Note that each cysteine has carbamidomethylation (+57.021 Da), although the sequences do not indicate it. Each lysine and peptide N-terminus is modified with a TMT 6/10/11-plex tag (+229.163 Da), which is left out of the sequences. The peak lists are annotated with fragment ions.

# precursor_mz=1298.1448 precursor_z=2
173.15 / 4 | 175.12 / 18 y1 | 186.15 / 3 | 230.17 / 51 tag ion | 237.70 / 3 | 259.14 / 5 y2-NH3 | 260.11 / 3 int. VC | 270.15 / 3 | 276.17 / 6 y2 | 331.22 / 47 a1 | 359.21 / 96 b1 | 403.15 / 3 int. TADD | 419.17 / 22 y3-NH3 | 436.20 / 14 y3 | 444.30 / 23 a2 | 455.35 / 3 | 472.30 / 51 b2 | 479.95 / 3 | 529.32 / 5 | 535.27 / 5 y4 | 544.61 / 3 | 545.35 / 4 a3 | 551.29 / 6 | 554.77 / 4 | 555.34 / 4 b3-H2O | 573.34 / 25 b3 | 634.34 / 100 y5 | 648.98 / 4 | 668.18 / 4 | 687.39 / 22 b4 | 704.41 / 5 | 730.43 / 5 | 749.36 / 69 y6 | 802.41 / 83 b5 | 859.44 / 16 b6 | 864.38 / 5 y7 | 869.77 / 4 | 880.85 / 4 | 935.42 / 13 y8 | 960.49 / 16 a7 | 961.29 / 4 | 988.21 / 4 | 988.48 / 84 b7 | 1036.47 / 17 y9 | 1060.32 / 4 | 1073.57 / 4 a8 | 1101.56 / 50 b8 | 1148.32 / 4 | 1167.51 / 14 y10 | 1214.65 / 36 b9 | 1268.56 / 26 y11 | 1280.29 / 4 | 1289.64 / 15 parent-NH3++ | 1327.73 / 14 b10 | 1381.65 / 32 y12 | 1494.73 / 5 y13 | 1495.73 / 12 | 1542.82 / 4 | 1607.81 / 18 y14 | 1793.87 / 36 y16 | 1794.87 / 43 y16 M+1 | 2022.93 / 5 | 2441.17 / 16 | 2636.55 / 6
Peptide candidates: {"ELTNDGELILTMTADDVVCTR": "99%"}
Modified residues: only the fixed ones; Calculated mass: 2594.2771 Da; Intensity explained: 89%; Bonds covered: 20 of 20; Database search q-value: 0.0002; Species: Homo sapiens; Measured neutral mass: 2594.275 Da

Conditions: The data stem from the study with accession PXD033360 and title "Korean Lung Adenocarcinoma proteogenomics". Sample species: Homo sapiens. Experimental condition: material: lung tissue; clinical group: never-smoker lung adenocarcinoma without EGFR or ALK alteration; extract: tryptic peptides, high-pH reversed-phase fraction, global proteome; fraction: 21. Protease for the digest: trypsin. Instrument used: Q Exactive. Fragmentation used: HCD.